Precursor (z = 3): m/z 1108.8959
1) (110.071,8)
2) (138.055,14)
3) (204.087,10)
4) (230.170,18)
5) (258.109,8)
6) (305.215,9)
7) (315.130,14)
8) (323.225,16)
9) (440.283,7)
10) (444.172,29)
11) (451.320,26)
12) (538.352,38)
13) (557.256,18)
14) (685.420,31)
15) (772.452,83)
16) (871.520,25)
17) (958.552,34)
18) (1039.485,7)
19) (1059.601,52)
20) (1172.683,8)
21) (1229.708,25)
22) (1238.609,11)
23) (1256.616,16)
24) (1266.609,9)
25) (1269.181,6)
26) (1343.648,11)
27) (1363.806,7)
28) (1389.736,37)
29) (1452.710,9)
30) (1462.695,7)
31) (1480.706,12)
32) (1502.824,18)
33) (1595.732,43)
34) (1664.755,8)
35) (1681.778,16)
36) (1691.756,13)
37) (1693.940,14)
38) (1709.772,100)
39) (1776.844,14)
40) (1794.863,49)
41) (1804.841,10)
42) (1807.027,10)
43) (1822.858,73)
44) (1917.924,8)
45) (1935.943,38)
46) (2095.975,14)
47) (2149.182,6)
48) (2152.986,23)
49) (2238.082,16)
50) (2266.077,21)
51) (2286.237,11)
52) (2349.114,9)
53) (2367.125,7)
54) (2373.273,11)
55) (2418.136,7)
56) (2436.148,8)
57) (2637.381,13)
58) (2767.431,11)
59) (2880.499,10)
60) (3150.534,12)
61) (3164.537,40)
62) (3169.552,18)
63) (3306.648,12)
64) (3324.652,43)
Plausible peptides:
1) [+304.2071]-ADQELMTYSHDNIIC[+57.0215]GITSVSFSK[+304.2071] - almost certain, 99%
PTMs: a TMTpro tag on the N-terminus, carbamidomethylation on C15 and a TMTpro tag on K24
Chemical formula: C132[13C]14H232N32[15N]4O47S2
Share of listed intensity explained: 74%
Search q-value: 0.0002
Source protein: Guanine nucleotide-binding protein G(I)/G(S)/G(T) subunit beta-1 (Gnb1, P54311)
Location: 257-280
Taxon: Rattus norvegicus
What each peak is: b12 1709.772 | y4 772.452 | b13 1822.858 | y7 1059.601 | a13 1794.863 | b11 1595.732 | p 3324.652 | b14 1935.943 | y2 538.352 | y10 1389.736 | y6 958.552 | y3 685.420 | y1 451.320 | y9 1229.708 | y5 871.520 | b16 2152.986 | b17 2266.077 | y11 1502.824 | a17 2238.082 | b8 1256.616 | a12 1681.778 | b15 2095.975 | b12-H2O 1691.756 | b10 1480.706 | b8-H2O 1238.609 | b9 1343.648 | b13-H2O 1804.841 | a10 1452.710 | b18-H2O 2349.114 | tag ion 305.215 | int QE 258.109 | immonium H 110.071 | b19-H2O 2436.148 | b14-H2O 1917.924 | y8 1172.683 | b18 2367.125 | b10-H2O 1462.695 | b15-H2O 2+ 1039.485

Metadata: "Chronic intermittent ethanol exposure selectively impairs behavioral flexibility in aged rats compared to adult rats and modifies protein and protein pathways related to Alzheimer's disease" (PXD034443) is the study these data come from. This one is from Rattus norvegicus. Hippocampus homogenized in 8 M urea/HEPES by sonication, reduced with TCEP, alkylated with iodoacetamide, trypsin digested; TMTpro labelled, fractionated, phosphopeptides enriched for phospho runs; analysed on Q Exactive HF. Sample conditions: material: hippocampus; time: young adult (8 weeks old at start); tmt mix: ethanol gavage and water gavage rats; fraction: 8. The digestion used trypsin. These spectra were measured on Q Exactive HF.